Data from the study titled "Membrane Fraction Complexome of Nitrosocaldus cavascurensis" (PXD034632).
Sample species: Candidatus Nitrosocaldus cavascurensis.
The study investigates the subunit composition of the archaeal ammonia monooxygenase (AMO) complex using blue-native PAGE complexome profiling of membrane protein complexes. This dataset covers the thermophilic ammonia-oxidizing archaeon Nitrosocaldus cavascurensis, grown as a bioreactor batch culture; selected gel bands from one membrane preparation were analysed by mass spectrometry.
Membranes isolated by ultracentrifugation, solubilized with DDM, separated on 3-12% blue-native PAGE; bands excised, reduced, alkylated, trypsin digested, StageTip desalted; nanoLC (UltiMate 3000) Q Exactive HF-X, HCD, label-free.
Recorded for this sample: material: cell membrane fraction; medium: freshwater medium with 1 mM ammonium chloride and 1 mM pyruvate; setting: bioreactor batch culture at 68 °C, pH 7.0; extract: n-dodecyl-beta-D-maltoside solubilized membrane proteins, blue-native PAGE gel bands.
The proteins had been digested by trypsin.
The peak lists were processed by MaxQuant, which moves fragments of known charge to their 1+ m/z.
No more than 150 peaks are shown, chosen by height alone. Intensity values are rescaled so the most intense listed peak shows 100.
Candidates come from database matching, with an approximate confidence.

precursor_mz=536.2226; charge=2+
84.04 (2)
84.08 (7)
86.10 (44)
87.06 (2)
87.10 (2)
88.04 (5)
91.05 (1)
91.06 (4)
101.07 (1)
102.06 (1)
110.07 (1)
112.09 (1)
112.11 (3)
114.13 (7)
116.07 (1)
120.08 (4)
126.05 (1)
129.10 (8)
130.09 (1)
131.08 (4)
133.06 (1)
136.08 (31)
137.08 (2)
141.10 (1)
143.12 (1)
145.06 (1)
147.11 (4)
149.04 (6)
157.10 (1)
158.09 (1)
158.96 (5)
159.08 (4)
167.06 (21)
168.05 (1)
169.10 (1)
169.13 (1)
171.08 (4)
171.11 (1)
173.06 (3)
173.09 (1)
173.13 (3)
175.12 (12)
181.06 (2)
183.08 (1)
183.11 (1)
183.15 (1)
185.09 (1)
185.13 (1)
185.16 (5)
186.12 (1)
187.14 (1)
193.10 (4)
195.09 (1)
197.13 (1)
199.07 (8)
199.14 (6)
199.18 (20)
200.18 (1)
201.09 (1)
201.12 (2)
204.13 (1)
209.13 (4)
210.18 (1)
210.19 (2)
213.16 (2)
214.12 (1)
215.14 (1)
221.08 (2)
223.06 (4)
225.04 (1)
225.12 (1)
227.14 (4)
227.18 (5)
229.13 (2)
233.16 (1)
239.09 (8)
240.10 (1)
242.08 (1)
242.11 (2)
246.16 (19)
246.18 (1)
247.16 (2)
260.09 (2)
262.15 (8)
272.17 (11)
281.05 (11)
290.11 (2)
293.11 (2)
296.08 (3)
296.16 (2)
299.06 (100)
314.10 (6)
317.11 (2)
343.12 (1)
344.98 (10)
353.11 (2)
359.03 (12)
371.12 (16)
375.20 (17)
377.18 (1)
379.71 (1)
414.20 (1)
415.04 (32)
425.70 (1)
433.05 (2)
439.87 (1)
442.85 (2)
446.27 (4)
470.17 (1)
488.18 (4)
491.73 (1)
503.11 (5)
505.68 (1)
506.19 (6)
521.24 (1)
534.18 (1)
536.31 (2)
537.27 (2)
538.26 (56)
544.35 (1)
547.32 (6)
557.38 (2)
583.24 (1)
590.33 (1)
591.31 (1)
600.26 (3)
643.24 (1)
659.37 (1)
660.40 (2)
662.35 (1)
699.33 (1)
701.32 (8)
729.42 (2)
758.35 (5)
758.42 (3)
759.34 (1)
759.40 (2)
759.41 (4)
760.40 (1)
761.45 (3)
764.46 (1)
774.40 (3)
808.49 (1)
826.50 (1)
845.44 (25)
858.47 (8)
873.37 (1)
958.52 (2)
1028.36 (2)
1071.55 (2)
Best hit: (-17.03)-QSDGYYEAR
How sure: 99%
Chemical formula: C46H62N12O18 | Monoisotopic mass: 1070.4305 Da | Error: +0.1 ppm | Bonds covered: 7 of 8 | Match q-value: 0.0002 | Source protein: Neurotransmitter-gated ion-channel ligand-binding domain-containing protein (NCAV_0884, A0A2K5AQY6) | Position in protein: 95-103 | Organism: Candidatus Nitrosocaldus | Measured neutral mass: 1070.431 Da | Order taken from the database: Q1-S2
Fragment assignments:
  84.04 a(1)
  88.04 imm. D
  101.07 imm. Q
  102.06 imm. E
  112.09 imm. R-NH3
  136.08 imm. Y
  137.08 imm. Y 13C
  158.09 y(1)-NH3
  171.08 a(2)
  175.12 y(1)
  181.06 b(2)-H2O
  199.07 b(2)
  229.13 y(2)-NH3
  242.08 int(SDG-H2O)
  246.16 y(2)
  247.16 y(2) 13C
  260.09 int(SDG)
  296.08 b(3)-H2O
  314.10 b(3)
  343.12 a(4)
  353.11 b(4)-H2O
  371.12 b(4)
  375.20 y(3)
  506.19 a(5)
  521.24 y(4)-NH3
  534.18 b(5)
  538.26 y(4)
  701.32 y(5)
  758.35 y(6)
  873.37 y(7)